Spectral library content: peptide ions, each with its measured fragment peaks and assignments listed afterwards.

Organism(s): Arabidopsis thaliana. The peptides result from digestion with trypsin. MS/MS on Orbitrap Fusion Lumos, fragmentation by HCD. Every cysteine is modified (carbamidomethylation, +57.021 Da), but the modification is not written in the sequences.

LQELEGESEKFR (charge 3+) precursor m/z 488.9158
129.102 | 32
130.086 | 18
131.118 | 19
136.076 | 100
147.113 | 44
158.093 | 33 <y1-NH3>
175.119 | 18 <y1>
185.165 | 11
186.087 | 23
197.128 | 10
215.139 | 26
225.124 | 15 <b2-NH3>
234.145 | 12
242.150 | 19 <b2>
243.134 | 16
244.093 | 11
244.166 | 15
246.182 | 27
270.193 | 15
294.186 | 9
341.267 | 25
359.121 | 11
359.266 | 14
369.262 | 100
426.715 | 20 <y7^2>
445.218 | 11
454.212 | 10
467.741 | 10
471.240 | 18
479.752 | 12
482.232 | 14 <y8-H2O^2>
491.237 | 18 <y8^2>
504.330 | 25
513.316 | 20
514.319 | 27
532.326 | 86
545.329 | 16
547.324 | 9
547.779 | 17 <y9^2>
567.298 | 13
589.350 | 12
602.352 | 50
603.296 | 21 <y10-H2O^2>
612.302 | 28 <y10^2>
615.363 | 25
633.373 | 26
660.395 | 13
661.398 | 29
666.357 | 18 <y5>
667.338 | 27
667.820 | 41 <y11-NH3^2>
668.334 | 39
717.378 | 40
747.416 | 12
772.429 | 10
790.439 | 33
796.389 | 11
801.466 | 9
814.398 | 20
831.421 | 26
852.424 | 36 <y7>
871.457 | 18
897.432 | 9
981.466 | 28 <y8>
P(correct): 99%

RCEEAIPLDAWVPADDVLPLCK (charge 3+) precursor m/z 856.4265
159.092 | 78 <imm. W>
169.097 | 7 <internal PA>
175.119 | 5
178.347 | 12
183.149 | 7 <internal IP-CO>
211.144 | 8 <internal IP>
284.125 | 11 <internal PAD>
290.081 | 6 <internal CE>
307.144 | 18 <y2>
326.172 | 46 <internal PLD>
371.177 | 10 <internal PLC>
373.150 | 4 <internal DAW>
397.209 | 27 <internal PLDA>
399.152 | 19 <internal PADD>
419.124 | 10 <internal CEE>
470.227 | 8
490.162 | 14 <internal CEEA>
498.220 | 17 <internal PADDV>
499.270 | 4 <y4-H2O>
517.282 | 90 <y4>
555.293 | 12 <y10-H2O^2>
564.293 | 25 <y10^2>
583.295 | 20
611.306 | 14 <internal PADDVL>
630.365 | 16 <y5>
642.343 | 5
646.264 | 11 <b5>
654.359 | 4
664.335 | 5
671.317 | 9 <b11^2>
673.383 | 8
682.358 | 11 <internal PLDAWV>
708.355 | 4
729.428 | 5 <y6>
731.352 | 16 <a6>
759.348 | 100 <b6>
777.427 | 5
821.434 | 7
844.464 | 7 <y7>
876.488 | 4
905.452 | 9
906.468 | 7
942.495 | 6
959.489 | 11 <y8>
969.485 | 6 <b8>
981.469 | 5
983.516 | 4
1000.535 | 5
1004.513 | 7
1030.523 | 11 <y9>
1084.509 | 45 <b9>
1101.543 | 5
1115.584 | 5
1127.576 | 92 <y10>
1155.546 | 81 <b10>
1183.595 | 5
1226.640 | 8 <y11>
1283.676 | 45
1311.640 | 5
1313.637 | 7 <a11>
1341.624 | 19 <b11>
1382.736 | 6
1412.701 | 19 <a12>
1440.691 | 19 <b12>
P(correct): 99%

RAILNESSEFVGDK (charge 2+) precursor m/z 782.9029
136.076 | 6
147.113 | 50 <y1>
157.109 | 3
175.119 | 4
178.344 | 5
183.149 | 5
199.071 | 5 <internal ES-H2O>
217.082 | 6 <internal ES>
219.149 | 6 <internal FV-CO>
226.119 | 10
228.136 | 4 <internal LN>
234.109 | 3
240.135 | 6
244.129 | 7 <y2-H2O>
247.144 | 4 <internal FV>
262.140 | 35 <y2>
283.140 | 6
301.151 | 5 <y3-H2O>
319.162 | 94 <y3>
341.229 | 6 <b3>
349.204 | 4
418.230 | 42 <y4>
418.724 | 4
426.320 | 3 <a4>
427.231 | 5 <b8-H2O^2>
454.315 | 8 <b4>
491.752 | 6 <b9-H2O^2>
565.299 | 20 <y5>
568.358 | 8 <b5>
669.406 | 6 <a6>
694.340 | 4 <y6>
697.401 | 18 <b6>
740.368 | 4
756.437 | 3
761.883 | 4
765.382 | 5
766.404 | 5
768.386 | 3
773.898 | 12 <parent-H2O^2>
774.393 | 31 <parent-NH3^2>
843.471 | 5 <a8>
853.455 | 9 <b8-H2O>
868.411 | 6 <y8>
871.466 | 15 <b8>
955.488 | 4
972.513 | 25 <a9>
982.495 | 5 <b9-H2O>
983.485 | 10 <b9-NH3>
1000.509 | 100 <b9>
1102.559 | 5
1111.496 | 3 <y10>
1119.581 | 26 <a10>
1130.555 | 8 <b10-NH3>
1147.576 | 53 <b10>
1201.624 | 5
1218.648 | 46 <a11>
1246.644 | 28 <b11>
1275.670 | 4 <a12>
1303.663 | 14 <b12>
1346.705 | 4
1401.666 | 6 <b13-NH3>
1418.690 | 26 <b13>
1419.694 | 29 <b13 isotope>
1436.702 | 6
P(correct): 99%

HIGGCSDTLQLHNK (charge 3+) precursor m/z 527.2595
136.075 | 10
147.112 | 12 <y1>
173.128 | 36
175.118 | 6
178.340 | 5
178.359 | 6
187.143 | 5
197.127 | 6
201.122 | 10
203.120 | 7
214.118 | 10
215.139 | 5
223.154 | 16 <a2>
226.118 | 5
244.165 | 11
251.149 | 12 <b2>
261.155 | 12 <y2>
261.641 | 4
326.165 | 9
377.221 | 7
382.219 | 5
390.686 | 6
398.213 | 12 <y3>
401.212 | 6
430.210 | 5
506.761 | 9
511.297 | 12 <y4>
515.921 | 5
516.250 | 6
521.256 | 7 <parent-H2O^3>
521.588 | 12 <parent-NH3^3>
522.267 | 10
525.226 | 7 <b5>
580.240 | 8
583.264 | 9 <b11-NH3^2>
601.293 | 7
603.314 | 5
612.263 | 5 <b6>
621.339 | 5
622.330 | 9 <y5-NH3>
623.325 | 5
639.356 | 13 <y5>
648.303 | 36
651.323 | 8
665.316 | 8 <y12^2>
675.316 | 5
683.821 | 100
690.853 | 5
691.299 | 33
704.362 | 5
727.286 | 14 <b7>
733.351 | 5
741.377 | 7
742.326 | 6
752.435 | 8 <y6>
780.365 | 12
781.357 | 7
801.415 | 11
810.324 | 8 <b8-H2O>
823.367 | 6
828.333 | 11 <b8>
853.491 | 5 <y7>
859.419 | 5
923.390 | 7 <b9-H2O>
P(correct): 99%

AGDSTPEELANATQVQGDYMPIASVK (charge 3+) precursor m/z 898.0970
178.349 | 28
183.149 | 13 <internal PI-CO>
186.087 | 11 <internal AN>
191.118 | 9
211.145 | 9 <internal PI>
212.103 | 8 <internal TQ-H2O>
215.139 | 9
219.113 | 13
227.103 | 13 <internal PE>
228.135 | 13 <internal QV>
230.114 | 14 <internal TQ>
244.093 | 24 <b3>
269.125 | 9
272.163 | 7 <internal IAS>
282.182 | 14 <internal PIA>
301.115 | 8 <internal QGD>
333.212 | 19 <y3>
351.203 | 9
356.145 | 33 <internal PEE>
369.213 | 8 <internal PIAS>
396.153 | 18
404.251 | 26 <y4>
414.163 | 23 <b5-H2O>
432.173 | 23 <b5>
447.152 | 11
456.226 | 8
461.160 | 28
469.229 | 19 <internal PEEL>
540.267 | 16 <internal PEELA>
574.246 | 17
595.799 | 12 <y11-H2O^2>
596.298 | 13 <y11-NH3^2>
614.388 | 100 <y6>
654.310 | 13 <internal PEELAN>
703.287 | 29
725.346 | 15
745.428 | 23 <y7>
750.376 | 8
800.343 | 14
808.382 | 9
826.400 | 8
871.413 | 10
881.411 | 10
882.394 | 12 <b9-H2O>
900.398 | 14 <b9>
908.490 | 26 <y8>
936.448 | 10
953.428 | 8 <b10-H2O>
954.451 | 12
971.445 | 10 <b10>
1023.513 | 17 <y9>
1080.538 | 84 <y10>
1085.478 | 8 <b11>
1156.515 | 10 <b12>
1181.109 | 8
1181.592 | 9 <y22^2>
1190.571 | 9
1191.570 | 31 <y11-NH3>
1208.584 | 60 <y11>
1218.642 | 8
1239.546 | 8 <b13-H2O>
1272.670 | 8
1279.602 | 9
1307.665 | 20 <y12>
P(correct): 99%